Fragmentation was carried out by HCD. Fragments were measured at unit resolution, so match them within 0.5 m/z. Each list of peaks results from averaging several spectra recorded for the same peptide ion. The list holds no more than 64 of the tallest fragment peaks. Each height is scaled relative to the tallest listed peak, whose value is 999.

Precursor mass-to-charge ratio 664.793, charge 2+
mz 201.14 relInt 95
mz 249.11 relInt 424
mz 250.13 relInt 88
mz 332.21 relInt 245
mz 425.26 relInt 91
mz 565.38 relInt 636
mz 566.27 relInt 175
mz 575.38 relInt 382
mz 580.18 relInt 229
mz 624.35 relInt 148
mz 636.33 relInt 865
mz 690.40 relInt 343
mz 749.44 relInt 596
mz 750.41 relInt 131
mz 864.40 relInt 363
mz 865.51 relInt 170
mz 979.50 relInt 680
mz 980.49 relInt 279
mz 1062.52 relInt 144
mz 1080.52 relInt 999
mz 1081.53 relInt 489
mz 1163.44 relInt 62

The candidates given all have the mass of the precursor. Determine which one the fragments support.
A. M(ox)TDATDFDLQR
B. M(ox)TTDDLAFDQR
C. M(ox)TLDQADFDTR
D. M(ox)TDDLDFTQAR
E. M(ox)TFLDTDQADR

Best fit: B

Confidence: very strong
Identified fragments: 249.11 = b2 | 332.21 = b3-H2O | 565.38 = y4 | 566.27 = y4 isotope | 580.18 = b5 | 636.33 = y5 | 749.44 = y6 | 750.41 = y6 isotope | 864.40 = y7 | 865.51 = y7 isotope | 979.50 = y8 | 980.49 = y8 isotope | 1062.52 = y9-H2O | 1080.52 = y9 | 1081.53 = y9 isotope | 1163.44 = y10-H2O